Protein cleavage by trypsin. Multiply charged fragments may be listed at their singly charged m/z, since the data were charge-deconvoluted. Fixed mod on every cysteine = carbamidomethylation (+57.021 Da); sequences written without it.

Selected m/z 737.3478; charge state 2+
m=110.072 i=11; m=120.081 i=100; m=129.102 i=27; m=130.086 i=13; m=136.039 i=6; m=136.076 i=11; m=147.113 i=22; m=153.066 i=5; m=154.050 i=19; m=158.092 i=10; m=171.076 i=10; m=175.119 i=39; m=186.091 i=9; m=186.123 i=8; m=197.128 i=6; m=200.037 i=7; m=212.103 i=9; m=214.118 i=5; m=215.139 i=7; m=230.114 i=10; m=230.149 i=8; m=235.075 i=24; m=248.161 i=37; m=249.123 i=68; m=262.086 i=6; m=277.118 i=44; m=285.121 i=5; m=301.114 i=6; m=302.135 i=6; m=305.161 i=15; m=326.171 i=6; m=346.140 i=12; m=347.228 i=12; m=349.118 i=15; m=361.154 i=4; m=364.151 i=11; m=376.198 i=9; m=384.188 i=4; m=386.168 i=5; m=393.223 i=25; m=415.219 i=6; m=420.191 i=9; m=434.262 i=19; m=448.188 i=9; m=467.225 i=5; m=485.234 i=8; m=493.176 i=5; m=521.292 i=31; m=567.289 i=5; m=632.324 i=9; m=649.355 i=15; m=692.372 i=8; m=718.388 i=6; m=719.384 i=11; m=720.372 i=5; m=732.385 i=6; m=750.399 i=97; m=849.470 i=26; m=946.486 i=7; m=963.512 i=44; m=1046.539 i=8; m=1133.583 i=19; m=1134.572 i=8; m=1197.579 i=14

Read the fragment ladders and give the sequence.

For precursor m/z 737.3478 and charge 2+: neutral mass 1472.681 Da.

y ions in order from the C-terminus, measured from water plus a proton (19.018):
y1 147.113: +128.095 = K
y2 248.161: +101.048 = T
y3 347.228: +99.067 = V
y4 434.262: +87.034 = S
y5 521.292: +87.030 = S
y6 649.355: +128.063 = Q
y7 750.399: +101.044 = T
y8 849.470: +99.071 = V
y9 963.512: +114.042 = N
y11 1197.579: +234.067 = tentatively M(+15.99) + S, order unknown
MH+ - last y ion: 276.11 = tentatively E + F, order unknown

b ions: N-terminus first, starting mass one proton (1.007):
b2 277.118: +276.111 = tentatively E + F, order unknown
b3 364.151: +87.033 = S

b 364.151 plus y 963.512 differs from the neutral mass plus two protons by 147.03 = M(+15.99)

Partial sequence: [276.111 Da]SM[+15.9949]NVTQSSVTK.

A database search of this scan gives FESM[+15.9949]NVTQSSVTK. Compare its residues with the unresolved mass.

276.111 Da is FE, whose residues add up to 276.111.
The peptide's calculated mass is 1472.682 Da.

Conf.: confident, 99%
Matched peaks:
- imm. F, 120.081
- y1-18, 129.102
- y1-17, 130.086
- y1, 147.113
- internal NV-28, 186.123
- internal TQ-18, 212.103
- internal NV, 214.118
- internal TQ, 230.114
- y2-18, 230.149
- internal SM[+15.9949], 235.075
- y2, 248.161
- a2, 249.123
- internal M[+15.9949]N, 262.086
- b2, 277.118
- b3-18, 346.140
- y3, 347.228
- internal SM[+15.9949]N, 349.118
- internal M[+15.9949]NV, 361.154
- b3, 364.151
- y4, 434.262
- internal SM[+15.9949]NV, 448.188
- b4-18, 493.176
- y5, 521.292
- y6-17, 632.324
- y6, 649.355
- y7-18, 732.385
- y7, 750.399
- y8, 849.470
- y9-17, 946.486
- y9, 963.512
- y11-64, 1133.583
- y11, 1197.579